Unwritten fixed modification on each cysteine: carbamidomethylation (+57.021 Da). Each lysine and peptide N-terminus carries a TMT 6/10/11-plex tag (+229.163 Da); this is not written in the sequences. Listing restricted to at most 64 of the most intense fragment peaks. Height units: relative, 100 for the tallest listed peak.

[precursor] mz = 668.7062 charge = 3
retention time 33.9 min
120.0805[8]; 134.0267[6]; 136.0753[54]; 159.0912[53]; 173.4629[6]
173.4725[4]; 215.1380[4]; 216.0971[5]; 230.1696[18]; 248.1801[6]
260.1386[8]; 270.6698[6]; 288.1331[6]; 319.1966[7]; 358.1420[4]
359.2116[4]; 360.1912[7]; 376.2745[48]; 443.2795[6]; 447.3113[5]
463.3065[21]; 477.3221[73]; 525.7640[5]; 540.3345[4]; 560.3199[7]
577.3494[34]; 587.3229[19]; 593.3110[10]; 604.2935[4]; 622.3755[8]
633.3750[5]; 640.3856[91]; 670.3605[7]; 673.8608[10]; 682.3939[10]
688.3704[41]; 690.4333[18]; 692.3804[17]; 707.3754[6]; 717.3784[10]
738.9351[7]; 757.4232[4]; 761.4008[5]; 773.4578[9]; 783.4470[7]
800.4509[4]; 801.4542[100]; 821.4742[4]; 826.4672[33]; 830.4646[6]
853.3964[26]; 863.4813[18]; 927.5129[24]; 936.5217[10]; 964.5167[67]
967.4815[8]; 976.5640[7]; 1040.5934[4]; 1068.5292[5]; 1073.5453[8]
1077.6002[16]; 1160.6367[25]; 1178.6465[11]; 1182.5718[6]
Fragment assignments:
| m/z | ion |
|---|---|
| 801.4542 | b5 |
| 640.3856 | y3 |
| 477.3221 | y2 |
| 964.5167 | b6 |
| 136.0753 | imm. Y |
| 159.0912 | imm. W |
| 376.2745 | y1 |
| 688.3704 | b4 |
| 826.4672 | y4 |
| 1160.6367 | b8-H2O |
| 927.5129 | y5 |
| 587.3229 | b3 |
| 230.1696 | tag ion |
| 1077.6002 | b7 |
| 1178.6465 | b8 |
| 936.5217 | a6 |
| 773.4578 | a5 |
| 260.1386 | int TW-CO |
| 622.3755 | y3-H2O |
| 670.3605 | b4-H2O |
| 783.4470 | b5-H2O |
| 288.1331 | int TW |
| 215.1380 | int TL |
| 1040.5934 | y6 |
| 359.2116 | b1 |
What it could be:
1. EIDTLYLTWYTK 0.99
Elemental formula: C90[13C]8H148N16[15N]2O26
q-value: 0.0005
Source protein: Autophagy-related protein 27 (CTHT_0007140, G0RYL7)
Location: 253-264

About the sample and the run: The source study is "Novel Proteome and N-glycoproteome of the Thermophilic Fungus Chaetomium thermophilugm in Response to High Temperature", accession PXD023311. The sample analysed here came from Thermochaetoides thermophila. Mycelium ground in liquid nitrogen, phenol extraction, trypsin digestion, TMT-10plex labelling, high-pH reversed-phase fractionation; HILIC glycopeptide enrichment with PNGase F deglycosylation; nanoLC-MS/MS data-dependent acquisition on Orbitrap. Recorded for this sample: strain: CGMCC 3.17990; material: mycelium; medium: CCM medium; time: 3 days growth; temperature: 30, 50 and 55 °C mixed in one TMT set; fraction: 11. Proteolysis: trypsin. Instrument: Q Exactive Plus; fragmentation: HCD.